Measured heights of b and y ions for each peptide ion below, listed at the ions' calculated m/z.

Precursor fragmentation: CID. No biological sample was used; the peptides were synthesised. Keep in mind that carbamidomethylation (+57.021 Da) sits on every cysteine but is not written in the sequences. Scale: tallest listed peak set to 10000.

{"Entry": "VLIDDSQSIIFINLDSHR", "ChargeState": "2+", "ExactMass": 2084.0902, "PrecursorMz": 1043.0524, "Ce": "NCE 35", "ions": [[312.178, 96, "y2"], [326.244, 47, "b3"], [399.210, 1154, "y3"], [441.271, 231, "b4"], [514.237, 825, "y4"], [556.298, 429, "b5"], [614.346, 234, "y10(2+)"], [627.321, 1027, "y5"], [643.330, 218, "b6"], [741.364, 7305, "y6"], [765.407, 1461, "y13(2+)"], [771.388, 543, "b7"], [822.921, 1570, "y14(2+)"], [854.448, 4170, "y7"], [858.420, 1022, "b8"], [880.434, 1412, "y15(2+)"], [936.976, 1068, "y16(2+)"], [955.997, 352, "b17(2+)"], [971.504, 1471, "b9"], [993.518, 839, "y17(2+)"], [1001.516, 10000, "y8"], [1084.589, 800, "b10"], [1114.600, 7720, "y9"], [1227.684, 2216, "y10"], [1231.657, 908, "b11"], [1314.716, 2988, "y11"], [1344.741, 717, "b12"], [1442.775, 723, "y12"], [1458.784, 135, "b13"], [1529.807, 648, "y13"], [1571.868, 435, "b14"], [1644.834, 352, "y14"], [1686.895, 392, "b15"], [1759.861, 352, "y15"], [1872.945, 44, "y16"], [1910.986, 375, "b17"]]}

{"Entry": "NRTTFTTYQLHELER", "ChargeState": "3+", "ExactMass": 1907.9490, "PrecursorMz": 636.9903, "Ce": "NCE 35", "ions": [[209.126, 23, "y3(2+)"], [237.127, 258, "b4(2+)"], [271.151, 192, "b2"], [304.162, 386, "y2"], [310.661, 52, "b5(2+)"], [342.177, 2362, "y5(2+)"], [361.185, 101, "b6(2+)"], [372.199, 150, "b3"], [398.719, 985, "y6(2+)"], [411.709, 194, "b7(2+)"], [417.246, 1848, "y3"], [462.749, 370, "y7(2+)"], [473.247, 343, "b4"], [493.241, 415, "b8(2+)"], [544.280, 847, "y8(2+)"], [546.288, 4207, "y4"], [557.270, 500, "b9(2+)"], [613.812, 511, "b10(2+)"], [620.315, 1825, "b5"], [645.328, 170, "y10(2+)"], [682.341, 721, "b11(2+)"], [683.347, 10000, "y5"], [718.862, 111, "y11(2+)"], [721.363, 1206, "b6"], [746.863, 2389, "b12(2+)"], [769.386, 252, "y12(2+)"], [796.431, 4893, "y6"], [803.405, 1132, "b13(2+)"], [819.910, 655, "y13(2+)"], [822.410, 3159, "b7"], [924.490, 2134, "y7"], [985.474, 1384, "b8"], [1087.553, 599, "y8"], [1113.532, 1620, "b9"], [1188.601, 184, "y9"], [1226.616, 1367, "b10"], [1289.648, 41, "y10"], [1363.675, 7, "b11"], [1436.717, 18, "y11"], [1537.765, 1, "y12"], [1605.802, 3, "b13"]]}

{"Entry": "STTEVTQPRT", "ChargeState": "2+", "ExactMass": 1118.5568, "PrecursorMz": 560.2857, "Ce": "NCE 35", "ions": [[189.087, 151, "b2"], [276.167, 122, "y2"], [290.135, 45, "b3"], [351.201, 17, "y6(2+)"], [373.219, 10000, "y3"], [415.722, 14, "y7(2+)"], [419.177, 663, "b4"], [466.246, 2432, "y8(2+)"], [500.757, 2043, "b9(2+)"], [501.278, 2966, "y4"], [516.770, 70, "y9(2+)"], [518.246, 2081, "b5"], [602.326, 5020, "y5"], [619.293, 1085, "b6"], [701.394, 1787, "y6"], [747.352, 3972, "b7"], [830.437, 651, "y7"], [844.405, 59, "b8"], [931.484, 657, "y8"], [1000.506, 58, "b9"], [1032.532, 3, "y9"]]}

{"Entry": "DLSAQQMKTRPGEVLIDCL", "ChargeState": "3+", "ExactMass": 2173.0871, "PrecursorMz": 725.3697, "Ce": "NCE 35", "ions": [[229.118, 241, "b2"], [292.133, 494, "y2"], [316.150, 278, "b3"], [387.187, 118, "b4"], [407.159, 1097, "y3"], [502.247, 402, "b9(2+)"], [515.246, 318, "b5"], [520.244, 684, "y4"], [580.298, 1183, "b10(2+)"], [586.311, 478, "y10(2+)"], [628.824, 714, "b11(2+)"], [633.328, 766, "y5"], [643.305, 755, "b6"], [657.335, 830, "b12(2+)"], [732.396, 181, "y6"], [766.402, 279, "y13(2+)"], [771.391, 1790, "b14(2+)"], [774.345, 578, "b7"], [827.933, 4810, "b15(2+)"], [830.431, 396, "y14(2+)"], [861.439, 228, "y7"], [884.475, 10000, "b16(2+)"], [894.461, 476, "y15(2+)"], [902.440, 185, "b8"], [918.460, 197, "y8"], [929.979, 1433, "y16(2+)"], [941.988, 4099, "b17(2+)"], [973.495, 1776, "y17(2+)"], [1003.488, 187, "b9"], [1015.513, 321, "y9"], [1022.004, 5103, "b18(2+)"], [1159.589, 33, "b10"], [1171.614, 57, "y10"], [1256.642, 29, "b11"], [1272.662, 9, "y11"], [1313.663, 6, "b12"]]}

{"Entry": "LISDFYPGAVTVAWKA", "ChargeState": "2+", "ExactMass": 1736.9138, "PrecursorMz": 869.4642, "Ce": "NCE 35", "ions": [[314.207, 79, "b3"], [404.229, 326, "y3"], [423.248, 13, "y8(2+)"], [429.234, 295, "b4"], [475.266, 1014, "y4"], [500.285, 113, "y10(2+)"], [574.335, 511, "y5"], [576.303, 482, "b5"], [655.351, 86, "y12(2+)"], [675.382, 985, "y6"], [739.366, 2422, "b6"], [756.380, 330, "y14(2+)"], [774.451, 574, "y7"], [812.922, 247, "y15(2+)"], [824.940, 526, "b15(2+)"], [836.419, 156, "b7"], [845.488, 272, "y8"], [893.440, 73, "b8"], [902.509, 344, "y9"], [964.477, 320, "b9"], [999.562, 10000, "y10"], [1063.546, 760, "b10"], [1162.625, 2451, "y11"], [1164.594, 320, "b11"], [1263.662, 876, "b12"], [1309.694, 806, "y12"], [1334.699, 458, "b13"], [1424.721, 261, "y13"], [1511.753, 831, "y14"], [1520.778, 718, "b14"], [1624.837, 3, "y15"], [1648.873, 1, "b15"]]}

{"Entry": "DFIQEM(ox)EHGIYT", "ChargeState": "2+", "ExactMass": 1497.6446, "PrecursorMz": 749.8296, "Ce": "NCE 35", "ions": [[263.103, 570, "b2"], [283.129, 1699, "y2"], [376.187, 452, "b3"], [396.213, 34, "y3"], [453.234, 111, "y4"], [498.211, 44, "y8(2+)"], [504.245, 224, "b4"], [552.227, 116, "b9(2+)"], [562.240, 561, "y9(2+)"], [590.293, 399, "y5"], [608.769, 1726, "b10(2+)"], [618.782, 1698, "y10(2+)"], [633.288, 1437, "b5"], [690.300, 10000, "b11(2+)"], [692.316, 270, "y11(2+)"], [719.336, 416, "y6"], [780.323, 215, "b6"], [866.371, 521, "y7"], [909.366, 194, "b7"], [995.414, 1124, "y8"], [1046.425, 331, "b8"], [1103.446, 152, "b9"], [1123.472, 1101, "y9"], [1216.530, 5435, "b10"], [1236.557, 162, "y10"], [1379.594, 172, "b11"]]}

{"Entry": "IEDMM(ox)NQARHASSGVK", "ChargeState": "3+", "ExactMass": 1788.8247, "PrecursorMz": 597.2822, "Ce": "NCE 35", "ions": [[239.137, 20, "y5(2+)"], [243.134, 1204, "b2"], [246.181, 52, "y2"], [303.203, 56, "y3"], [343.185, 68, "y7(2+)"], [358.161, 586, "b3"], [390.235, 95, "y4"], [421.236, 269, "y8(2+)"], [456.754, 276, "y9(2+)"], [477.267, 298, "y5"], [489.201, 128, "b4"], [548.304, 304, "y6"], [553.242, 89, "b9(2+)"], [577.805, 1090, "y11(2+)"], [621.771, 118, "b10(2+)"], [636.237, 93, "b5"], [651.323, 1464, "y12(2+)"], [657.290, 354, "b11(2+)"], [685.363, 754, "y7"], [700.806, 65, "b12(2+)"], [716.843, 2590, "y13(2+)"], [744.322, 120, "b13(2+)"], [750.280, 45, "b6"], [772.833, 320, "b14(2+)"], [774.356, 10000, "y14(2+)"], [822.367, 1578, "b15(2+)"], [838.878, 6494, "y15(2+)"], [878.338, 38, "b7"], [912.501, 70, "y9"], [949.375, 40, "b8"], [1040.560, 22, "y10"], [1105.476, 43, "b9"], [1154.603, 2, "y11"], [1242.535, 9, "b10"]]}

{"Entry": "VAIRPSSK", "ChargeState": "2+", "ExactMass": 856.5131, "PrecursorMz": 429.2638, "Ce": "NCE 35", "ions": [[147.113, 1257, "y1"], [171.113, 2886, "b2"], [234.145, 602, "y2"], [269.179, 60, "b5(2+)"], [284.197, 348, "b3"], [287.669, 108, "y5(2+)"], [321.177, 228, "y3"], [344.211, 5249, "y6(2+)"], [356.211, 391, "b7(2+)"], [379.730, 7314, "y7(2+)"], [418.230, 3850, "y4"], [440.298, 3513, "b4"], [537.351, 196, "b5"], [574.331, 3149, "y5"], [624.383, 1693, "b6"], [687.415, 10000, "y6"], [711.415, 5498, "b7"], [758.452, 3796, "y7"]]}

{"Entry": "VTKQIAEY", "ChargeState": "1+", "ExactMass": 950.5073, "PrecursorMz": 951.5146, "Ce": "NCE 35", "ions": [[311.124, 109, "y2"], [329.218, 169, "b3"], [382.161, 133, "y3"], [457.277, 1926, "b4"], [495.245, 132, "y4"], [570.361, 5195, "b5"], [623.304, 1536, "y5"], [641.398, 3293, "b6"], [751.398, 1854, "y6"], [770.441, 10000, "b7"], [852.446, 192, "y7"]]}

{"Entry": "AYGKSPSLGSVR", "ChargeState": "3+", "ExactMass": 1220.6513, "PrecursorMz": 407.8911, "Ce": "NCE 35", "ions": [[175.119, 41, "y1"], [181.113, 22, "y3(2+)"], [209.624, 147, "y4(2+)"], [210.616, 8, "b4(2+)"], [235.108, 2120, "b2"], [254.132, 14, "b5(2+)"], [266.166, 525, "y5(2+)"], [274.187, 151, "y2"], [292.129, 76, "b3"], [309.682, 10, "y6(2+)"], [346.174, 420, "b7(2+)"], [358.208, 60, "y7(2+)"], [361.219, 406, "y3"], [401.725, 803, "y8(2+)"], [402.716, 24, "b8(2+)"], [418.241, 3071, "y4"], [420.224, 97, "b4"], [431.227, 169, "b9(2+)"], [465.772, 188, "y9(2+)"], [474.743, 15, "b10(2+)"], [494.283, 10000, "y10(2+)"], [507.256, 95, "b5"], [524.277, 43, "b11(2+)"], [531.325, 457, "y5"], [575.814, 1057, "y11(2+)"], [604.309, 22, "b6"], [618.357, 31, "y6"], [691.341, 677, "b7"], [715.410, 72, "y7"], [802.442, 98, "y8"], [804.425, 107, "b8"], [861.446, 15, "b9"], [930.537, 4, "y9"], [948.479, 3, "b10"]]}